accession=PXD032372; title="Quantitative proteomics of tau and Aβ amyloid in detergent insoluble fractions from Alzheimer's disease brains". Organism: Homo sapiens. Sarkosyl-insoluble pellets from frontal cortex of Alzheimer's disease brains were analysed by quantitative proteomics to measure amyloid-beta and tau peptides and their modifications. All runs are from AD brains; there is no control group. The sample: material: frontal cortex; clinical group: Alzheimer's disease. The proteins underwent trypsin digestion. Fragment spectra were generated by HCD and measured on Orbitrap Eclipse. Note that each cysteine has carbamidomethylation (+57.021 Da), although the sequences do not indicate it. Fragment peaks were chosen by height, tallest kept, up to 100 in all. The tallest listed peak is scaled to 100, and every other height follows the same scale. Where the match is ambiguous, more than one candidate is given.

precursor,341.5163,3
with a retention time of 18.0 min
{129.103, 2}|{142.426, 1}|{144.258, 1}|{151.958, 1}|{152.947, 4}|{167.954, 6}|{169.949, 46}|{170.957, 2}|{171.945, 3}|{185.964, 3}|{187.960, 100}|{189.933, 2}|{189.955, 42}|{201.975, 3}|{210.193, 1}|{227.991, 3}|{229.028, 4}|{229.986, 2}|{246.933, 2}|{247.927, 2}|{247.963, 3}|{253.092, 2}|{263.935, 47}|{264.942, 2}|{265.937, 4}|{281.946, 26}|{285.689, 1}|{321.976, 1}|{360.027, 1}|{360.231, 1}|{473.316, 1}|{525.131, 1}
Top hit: AEHDPLKGR [fairly high, 90%]
Molecular formula: C43H71N15O14; Intensity explained: 1%; Cleavages seen: 3 of 8; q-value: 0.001; From protein: Cytoplasmic polyadenylation element-binding protein 2 (CPEB2, Q7Z5Q1); Location: 265-273; Measured neutral mass: 1021.527 Da
What each peak is:
- y5^2, 285.689
- y3, 360.231
- y4, 473.316